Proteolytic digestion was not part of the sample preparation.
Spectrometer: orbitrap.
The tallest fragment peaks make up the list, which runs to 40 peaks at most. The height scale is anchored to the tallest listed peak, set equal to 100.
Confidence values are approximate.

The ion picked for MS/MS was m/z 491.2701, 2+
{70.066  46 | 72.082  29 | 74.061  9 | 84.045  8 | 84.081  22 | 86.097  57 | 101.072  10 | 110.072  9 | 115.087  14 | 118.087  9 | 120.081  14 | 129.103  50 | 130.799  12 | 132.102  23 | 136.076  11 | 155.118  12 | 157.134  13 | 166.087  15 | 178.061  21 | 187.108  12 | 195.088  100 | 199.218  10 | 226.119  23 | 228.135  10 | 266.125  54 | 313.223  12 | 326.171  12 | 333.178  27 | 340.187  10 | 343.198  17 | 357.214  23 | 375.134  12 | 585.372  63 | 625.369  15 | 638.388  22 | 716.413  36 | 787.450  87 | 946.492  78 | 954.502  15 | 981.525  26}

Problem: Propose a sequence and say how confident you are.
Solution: GHAMPIRSL, secure

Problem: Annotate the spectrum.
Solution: y1 132.102, y5 585.372, y6 716.413, y7 787.450, b2 195.088, b3 266.125, precursor 981.525, Imm-P 70.066, Imm-L/I 86.097, Imm-H 110.072